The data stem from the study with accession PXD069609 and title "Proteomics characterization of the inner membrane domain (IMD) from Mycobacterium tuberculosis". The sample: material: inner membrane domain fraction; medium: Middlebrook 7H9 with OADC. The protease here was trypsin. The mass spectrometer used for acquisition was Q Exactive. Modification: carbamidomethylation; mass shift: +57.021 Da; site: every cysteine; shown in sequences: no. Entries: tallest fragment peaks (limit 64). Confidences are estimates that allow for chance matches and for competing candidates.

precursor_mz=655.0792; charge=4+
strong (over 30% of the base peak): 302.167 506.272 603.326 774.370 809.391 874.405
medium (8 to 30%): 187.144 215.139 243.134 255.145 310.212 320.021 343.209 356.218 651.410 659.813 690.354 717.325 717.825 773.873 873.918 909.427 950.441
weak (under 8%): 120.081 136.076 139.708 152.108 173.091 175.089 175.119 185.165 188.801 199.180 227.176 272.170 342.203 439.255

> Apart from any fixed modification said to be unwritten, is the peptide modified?
No, nothing to report.

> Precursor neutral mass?
M = (m/z − 1.00728) × 4 = 2616.288 Da.

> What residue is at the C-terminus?
Residue: arginine (R).

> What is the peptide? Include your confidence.
1) LTILEVMAEAIDRPDEMSPYAPR (very high, 99%)

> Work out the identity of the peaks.
136.076 is immonium Y, 175.119 is y1, 187.144 is a2, 199.180 is internal IL-28, 215.139 is b2, 227.176 is internal IL, 243.134 is internal LE, 255.145 is y2-17, 272.170 is y2, 302.167 is y5^2, 310.212 is b3-18, 342.203 is internal LEV, 343.209 is y3, 356.218 is internal ILE, 506.272 is y4, 603.326 is y5, 651.410 is b6-18, 659.813 is y11^2, 690.354 is y6, 717.325 is y12^2, 773.873 is y13^2, 774.370 is y13^2 13C, 809.391 is y14^2, 873.918 is y15^2, 909.427 is y16^2, 950.441 is y8